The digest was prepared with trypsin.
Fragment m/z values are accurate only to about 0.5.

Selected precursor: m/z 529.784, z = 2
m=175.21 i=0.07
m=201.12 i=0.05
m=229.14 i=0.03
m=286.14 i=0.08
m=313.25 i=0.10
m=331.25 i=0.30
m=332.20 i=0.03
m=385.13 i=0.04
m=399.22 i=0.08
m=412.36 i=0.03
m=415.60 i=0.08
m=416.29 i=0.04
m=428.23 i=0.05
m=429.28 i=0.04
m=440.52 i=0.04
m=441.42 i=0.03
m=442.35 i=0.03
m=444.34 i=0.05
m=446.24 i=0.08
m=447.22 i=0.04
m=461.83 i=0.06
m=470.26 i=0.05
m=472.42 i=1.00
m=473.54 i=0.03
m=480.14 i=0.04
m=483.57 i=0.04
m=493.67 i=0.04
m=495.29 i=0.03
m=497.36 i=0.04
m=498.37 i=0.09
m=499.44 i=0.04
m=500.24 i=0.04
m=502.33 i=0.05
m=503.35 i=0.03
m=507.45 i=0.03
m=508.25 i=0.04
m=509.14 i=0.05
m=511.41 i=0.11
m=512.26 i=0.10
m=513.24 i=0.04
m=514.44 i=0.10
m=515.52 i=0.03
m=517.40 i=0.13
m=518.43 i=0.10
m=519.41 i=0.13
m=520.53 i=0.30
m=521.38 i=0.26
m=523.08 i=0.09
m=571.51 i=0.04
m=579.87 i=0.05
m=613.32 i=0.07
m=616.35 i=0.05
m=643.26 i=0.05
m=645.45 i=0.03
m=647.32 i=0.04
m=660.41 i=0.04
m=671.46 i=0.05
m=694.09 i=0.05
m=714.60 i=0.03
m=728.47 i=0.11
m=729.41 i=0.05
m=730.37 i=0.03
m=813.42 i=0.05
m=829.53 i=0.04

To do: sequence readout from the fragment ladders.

From precursor m/z 529.784 and charge 2+, the neutral mass comes to 1057.553 Da.

The y series goes from the C-terminus, and its starting value is water plus a proton (19.018):
y1 175.21: +156.19 = R
y2 331.25: +156.04 = R
y3 446.24: +114.99 = D
y5 660.41: +214.17 = possibly D + V, or L/I + T (order not shown)
Difference between MH+ and the last y ion: 398.15 = a gap, left open

b ions, from the N-terminus, starting at a proton (1.007):
b2 229.14: +228.13 = possibly D + L/I, or E + V, or M + P, or N + N (order not shown)
b3 286.14: +57.00 = G
b4 399.22: +113.08 = L/I
b5 498.37: +99.15 = V
b6 613.32: +114.95 = D
b7 728.47: +115.15 = D
(MH+ - H2O) less the final b ion: 312.08 = possibly R + R

From these steps alone: [228.13]GLVDDRR. L = Leu or Ile.

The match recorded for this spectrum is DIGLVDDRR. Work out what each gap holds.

DI accounts for the 228.13 gap (calc. 228.111).
Peptide mass: 1057.552 Da (calculated).

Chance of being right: 99%
Interpreted peaks:
175.21	y(1)
201.12	a(2)
229.14	b(2)
286.14	b(3)
313.25	y(2)-H2O
331.25	y(2)
399.22	b(4)
415.60	y(7)^2
428.23	y(3)-H2O
446.24	y(3)
472.42	y(8)^2
498.37	b(5)
499.44	b(5) 13C
613.32	b(6)
660.41	y(5)
728.47	b(7)
729.41	b(7) 13C
813.42	y(7)-NH3